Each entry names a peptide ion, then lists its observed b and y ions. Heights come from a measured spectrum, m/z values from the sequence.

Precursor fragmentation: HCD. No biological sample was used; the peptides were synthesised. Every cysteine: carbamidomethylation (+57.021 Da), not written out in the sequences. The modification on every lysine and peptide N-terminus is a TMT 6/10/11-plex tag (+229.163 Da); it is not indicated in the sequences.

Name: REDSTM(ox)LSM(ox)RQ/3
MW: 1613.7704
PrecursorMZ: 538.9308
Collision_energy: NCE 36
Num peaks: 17
147.08 50 y1
193.64 10 b1++
258.16 40 b2++
269.13 20 y4++
303.18 30 y2
315.67 999 b3++
359.19 50 b4++
409.71 80 b5++
450.21 20 y3
483.23 110 b6++
539.77 40 b7++
583.29 60 b8++
630.34 10 b3
650.33 50 y5
656.81 10 b9++
818.42 10 b5
985.44 20 y8

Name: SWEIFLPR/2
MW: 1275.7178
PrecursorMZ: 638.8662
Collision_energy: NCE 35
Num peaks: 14
175.12 546 y1
272.17 616 y2
317.20 511 b1
385.26 139 y3
503.28 232 b2
532.32 209 y4
632.32 999 b3
645.41 569 y5
745.41 929 b4
774.45 186 y6
892.48 895 b5
960.53 244 y7
1005.56 441 b6
1102.61 81 b7

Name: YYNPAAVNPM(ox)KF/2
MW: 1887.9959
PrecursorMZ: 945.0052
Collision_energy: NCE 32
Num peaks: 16
393.23 460 b1
523.34 160 y2
556.30 440 b2
670.34 999 b3
767.43 400 y4
838.43 340 b5
862.47 310 b11++
881.48 440 y5
909.47 519 b6
980.54 280 y6
1008.54 569 b7
1051.58 140 y7
1122.58 619 b8
1219.67 360 y9
1333.71 120 y10
1496.78 100 y11

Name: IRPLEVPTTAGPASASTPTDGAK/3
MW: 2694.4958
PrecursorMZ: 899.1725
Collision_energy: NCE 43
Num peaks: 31
343.25 80 b1
355.25 20 b4++
376.28 470 y1
409.23 60 y6++
419.77 270 b5++
447.31 140 y2
469.31 120 b6++
499.36 140 b2
504.33 999 y3
517.83 160 b7++
568.36 130 b8++
618.88 190 b9++
619.36 390 y4
654.40 130 b10++
682.91 320 b11++
709.49 30 b4
720.41 200 y5
730.38 40 y14++
731.43 20 b12++
766.95 40 b13++
817.46 470 y6
838.53 410 b5
918.51 50 y7
937.60 180 b6
1005.54 50 y8
1076.58 20 y9
1135.70 30 b8
1163.61 10 y10
1236.75 60 b9
1307.79 50 b10
1364.81 170 b11

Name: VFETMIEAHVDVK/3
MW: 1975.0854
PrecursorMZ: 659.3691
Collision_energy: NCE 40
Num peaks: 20
329.24 280 b1
376.28 579 y1
413.75 130 y5++
449.27 20 y6++
475.34 909 y2
476.31 80 b2
590.37 969 y3
605.35 420 b3
644.33 20 b9++
689.44 659 y4
706.40 849 b4
751.38 40 b11++
826.50 160 y5
837.44 999 b5
897.54 80 y6
950.52 350 b6
1026.58 50 y7
1079.56 440 b7
1139.66 20 y8
1150.60 230 b8

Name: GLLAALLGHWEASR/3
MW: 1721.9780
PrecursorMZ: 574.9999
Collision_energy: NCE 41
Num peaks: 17
175.12 190 y1
333.19 190 y3
393.19 160 y6++
400.28 220 b2
421.70 40 y7++
462.23 250 y4
513.36 370 b3
584.40 819 b4
648.31 619 y5
655.43 999 b5
768.52 350 b6
785.37 70 y6
842.39 400 y7
881.60 60 b7
938.62 120 b8
955.47 150 y8
1068.56 40 y9

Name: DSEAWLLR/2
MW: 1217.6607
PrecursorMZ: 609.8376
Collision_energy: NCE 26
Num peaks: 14
175.12 999 y1
288.20 60 y2
345.20 380 b1
401.29 50 y3
432.23 80 b2
561.27 440 b3
587.37 80 y4
632.31 390 b4
658.40 390 y5
787.45 60 y6
818.39 669 b5
874.48 410 y7
931.47 819 b6
1044.56 549 b7

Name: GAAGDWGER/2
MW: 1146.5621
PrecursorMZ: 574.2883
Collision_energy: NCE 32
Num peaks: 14
175.12 210 y1
287.19 30 b1
358.23 40 b2
361.18 10 y3
429.27 40 b3
486.29 30 b4
547.26 979 y4
601.31 999 b5
719.31 20 y6
787.39 80 b6
790.35 40 y7
844.42 80 b7
861.38 20 y8
973.46 130 b8

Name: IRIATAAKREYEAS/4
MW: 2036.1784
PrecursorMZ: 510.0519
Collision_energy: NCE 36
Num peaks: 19
106.05 624 y1
177.09 400 y2
250.18 999 b2++
306.72 50 b3++
342.24 125 b4++
343.25 225 b1
392.77 125 b5++
428.28 275 b6++
428.62 350 b8+++
463.80 75 b7++
480.66 125 b9+++
523.67 75 b10+++
578.03 75 b11+++
591.82 150 y8++
621.04 250 b12+++
644.72 125 b13+++
677.86 774 y10++
713.38 575 y11++
769.92 375 y12++

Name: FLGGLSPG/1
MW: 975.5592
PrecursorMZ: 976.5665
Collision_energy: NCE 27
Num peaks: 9
173.09 20 y2
260.12 20 y3
377.24 140 b1
490.32 210 b2
547.34 110 b3
600.34 20 y7
604.37 160 b4
717.45 569 b5
804.48 999 b6

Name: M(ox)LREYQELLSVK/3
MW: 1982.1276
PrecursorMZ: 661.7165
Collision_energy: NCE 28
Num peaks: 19
323.70 40 b3++
338.23 60 y4++
376.28 619 y1
377.21 30 b1
388.22 120 b4++
394.78 20 y5++
469.75 40 b5++
475.34 310 y2
533.78 130 b6++
562.38 999 y3
598.30 569 b7++
654.84 689 b8++
675.46 460 y4
711.39 500 b9++
747.43 30 y10++
754.90 180 b10++
788.54 140 y5
803.97 80 y11++
917.59 40 y6